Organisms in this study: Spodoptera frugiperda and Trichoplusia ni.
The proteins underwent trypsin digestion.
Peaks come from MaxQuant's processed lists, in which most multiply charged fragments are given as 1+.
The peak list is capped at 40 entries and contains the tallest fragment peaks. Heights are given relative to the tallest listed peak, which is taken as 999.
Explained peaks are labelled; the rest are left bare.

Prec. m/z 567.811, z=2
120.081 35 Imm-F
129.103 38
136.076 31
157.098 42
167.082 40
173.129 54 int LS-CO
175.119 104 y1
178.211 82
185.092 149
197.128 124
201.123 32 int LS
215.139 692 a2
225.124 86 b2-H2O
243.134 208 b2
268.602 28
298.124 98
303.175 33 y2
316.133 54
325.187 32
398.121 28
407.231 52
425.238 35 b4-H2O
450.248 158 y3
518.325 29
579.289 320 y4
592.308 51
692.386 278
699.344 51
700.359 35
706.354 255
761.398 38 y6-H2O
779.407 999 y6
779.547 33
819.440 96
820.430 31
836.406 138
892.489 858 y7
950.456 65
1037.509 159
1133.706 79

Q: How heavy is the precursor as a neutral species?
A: Using (m/z − 1.00728) × 2, the mass is 1133.607 Da.

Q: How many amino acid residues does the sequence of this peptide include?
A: Its length is 9 residues.

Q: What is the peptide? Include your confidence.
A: EILSLEFQR (99%)

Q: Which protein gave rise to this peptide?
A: SFRICE_002673 (SFRICE_002673, A0A2H1VJR7, Spodoptera frugiperda), residues 398 to 406 (shared; other genes: 2).